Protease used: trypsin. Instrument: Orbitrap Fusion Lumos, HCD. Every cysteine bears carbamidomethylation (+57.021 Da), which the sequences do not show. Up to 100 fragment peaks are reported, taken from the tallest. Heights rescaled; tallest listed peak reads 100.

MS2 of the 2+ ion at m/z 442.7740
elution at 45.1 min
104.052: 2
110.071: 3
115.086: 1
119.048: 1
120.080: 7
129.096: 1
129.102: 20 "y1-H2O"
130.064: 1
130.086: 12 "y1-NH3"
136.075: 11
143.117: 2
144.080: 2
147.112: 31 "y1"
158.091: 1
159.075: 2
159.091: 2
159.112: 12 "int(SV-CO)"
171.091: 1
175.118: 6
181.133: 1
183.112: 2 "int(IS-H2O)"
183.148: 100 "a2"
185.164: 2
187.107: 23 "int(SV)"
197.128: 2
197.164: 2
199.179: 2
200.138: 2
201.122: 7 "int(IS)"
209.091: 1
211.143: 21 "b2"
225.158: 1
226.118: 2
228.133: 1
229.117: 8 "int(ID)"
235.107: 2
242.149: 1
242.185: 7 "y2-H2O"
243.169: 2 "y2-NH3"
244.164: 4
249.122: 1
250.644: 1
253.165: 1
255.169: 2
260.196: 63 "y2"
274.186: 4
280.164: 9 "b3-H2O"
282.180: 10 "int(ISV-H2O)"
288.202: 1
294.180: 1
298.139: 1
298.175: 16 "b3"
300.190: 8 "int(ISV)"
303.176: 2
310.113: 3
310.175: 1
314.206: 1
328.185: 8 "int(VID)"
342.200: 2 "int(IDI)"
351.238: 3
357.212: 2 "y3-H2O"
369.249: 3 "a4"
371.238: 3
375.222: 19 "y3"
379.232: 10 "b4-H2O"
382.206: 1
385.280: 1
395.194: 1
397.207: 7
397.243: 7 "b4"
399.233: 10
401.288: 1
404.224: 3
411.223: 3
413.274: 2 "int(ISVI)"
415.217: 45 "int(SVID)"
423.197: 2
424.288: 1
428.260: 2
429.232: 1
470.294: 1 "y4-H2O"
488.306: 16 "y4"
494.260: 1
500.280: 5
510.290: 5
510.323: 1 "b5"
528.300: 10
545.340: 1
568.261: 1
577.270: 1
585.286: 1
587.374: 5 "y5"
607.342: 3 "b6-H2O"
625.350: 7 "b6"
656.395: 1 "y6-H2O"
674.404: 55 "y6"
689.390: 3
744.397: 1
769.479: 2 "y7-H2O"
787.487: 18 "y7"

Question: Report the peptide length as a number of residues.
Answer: 8 amino acid residues.

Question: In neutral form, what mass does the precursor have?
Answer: Using (m/z − 1.00728) × 2, the mass is 883.533 Da.

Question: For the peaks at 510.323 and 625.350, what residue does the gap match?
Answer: It works out to 115.027, which fits aspartate (D) (residue mass 115.027).

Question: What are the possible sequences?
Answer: PISVIDIK, 0.99

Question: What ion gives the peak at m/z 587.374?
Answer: m/z 587.374 is labelled y5, which refers to the last 5 residues (VIDIK), charge 1+.

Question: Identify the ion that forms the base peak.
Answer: m/z 183.148 = a2; the first 2 residues (PI), charge 1+, minus CO.

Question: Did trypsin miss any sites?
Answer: None.

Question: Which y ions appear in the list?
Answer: y1, y2, y3, y4, y5, y6 and y7.